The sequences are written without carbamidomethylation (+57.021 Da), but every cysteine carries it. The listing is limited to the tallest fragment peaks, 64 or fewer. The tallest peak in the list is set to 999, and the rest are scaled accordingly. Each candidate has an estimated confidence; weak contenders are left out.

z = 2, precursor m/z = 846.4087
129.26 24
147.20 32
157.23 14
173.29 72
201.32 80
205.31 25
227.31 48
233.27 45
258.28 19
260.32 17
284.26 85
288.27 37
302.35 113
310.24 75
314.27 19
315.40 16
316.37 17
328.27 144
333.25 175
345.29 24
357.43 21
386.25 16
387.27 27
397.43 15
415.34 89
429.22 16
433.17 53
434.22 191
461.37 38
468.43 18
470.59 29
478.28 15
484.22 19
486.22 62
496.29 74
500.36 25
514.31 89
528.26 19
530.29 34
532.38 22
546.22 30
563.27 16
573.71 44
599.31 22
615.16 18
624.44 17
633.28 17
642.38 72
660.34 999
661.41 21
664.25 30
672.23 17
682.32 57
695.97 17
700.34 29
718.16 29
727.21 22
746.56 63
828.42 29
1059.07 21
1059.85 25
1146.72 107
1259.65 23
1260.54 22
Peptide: TVTMISPEDEQKGEK [99%]
Modifications: none
Calculated monoisotopic mass: 1690.8084 Da
Explained intensity: 28%
Backbone bonds with an ion: 8 of 14
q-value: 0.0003
Measured neutral mass: 1690.803 Da
Assigned peaks: y(3) (333.25); b(3) (302.35); y(10) (1146.72); b(4)-H2O (415.34); b(3)-H2O (284.26); b(2) (201.32); a(2) (173.29); y(13) 2+ (746.56); b(4) (433.17); y(4) (461.37); y(9) 2+ (530.29); y(1) (147.20); b(5) (546.22); y(1)-H2O (129.26); y(11) (1259.65); y(11) isotope (1260.54)

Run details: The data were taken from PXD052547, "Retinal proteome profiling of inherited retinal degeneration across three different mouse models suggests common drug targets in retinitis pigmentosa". The sample comes from Mus musculus. The sample: material: retina; genotype: RhoP23H/WT heterozygous; health: retinitis pigmentosa model (autosomal dominant). The peptides result from digestion with trypsin. Acquisition: HCD on Orbitrap Fusion Lumos. Expect fragment mass errors of up to 0.5 m/z.